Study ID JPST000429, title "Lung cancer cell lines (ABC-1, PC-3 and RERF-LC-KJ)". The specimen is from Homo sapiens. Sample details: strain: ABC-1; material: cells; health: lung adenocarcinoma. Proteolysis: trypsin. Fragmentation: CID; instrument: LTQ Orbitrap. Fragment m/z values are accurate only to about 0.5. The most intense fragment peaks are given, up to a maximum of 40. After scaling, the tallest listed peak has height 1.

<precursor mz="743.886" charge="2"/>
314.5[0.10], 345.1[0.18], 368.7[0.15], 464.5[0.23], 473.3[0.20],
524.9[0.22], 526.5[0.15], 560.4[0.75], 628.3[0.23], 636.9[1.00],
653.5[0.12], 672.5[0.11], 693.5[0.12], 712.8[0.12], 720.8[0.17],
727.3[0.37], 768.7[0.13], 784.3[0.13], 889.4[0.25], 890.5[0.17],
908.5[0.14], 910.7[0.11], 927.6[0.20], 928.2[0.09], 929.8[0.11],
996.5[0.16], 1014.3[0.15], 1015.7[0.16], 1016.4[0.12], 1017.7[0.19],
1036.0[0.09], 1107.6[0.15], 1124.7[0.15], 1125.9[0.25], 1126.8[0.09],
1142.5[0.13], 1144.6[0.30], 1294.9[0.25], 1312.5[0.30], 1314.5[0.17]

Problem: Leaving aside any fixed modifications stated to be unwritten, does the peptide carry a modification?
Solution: None.

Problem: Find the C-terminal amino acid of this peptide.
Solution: Arginine, R.

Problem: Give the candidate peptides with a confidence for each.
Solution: TLQQQEQASQGLR
Probability correct: 99%
Competing matches: n/a

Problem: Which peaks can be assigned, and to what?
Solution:
345.1: y3
473.3: y4
560.4: y5
636.9: y11++
693.5: y12++
927.6: b8
996.5: b9-H2O
1016.4: y9
1124.7: b10-H2O
1142.5: b10
1144.6: y10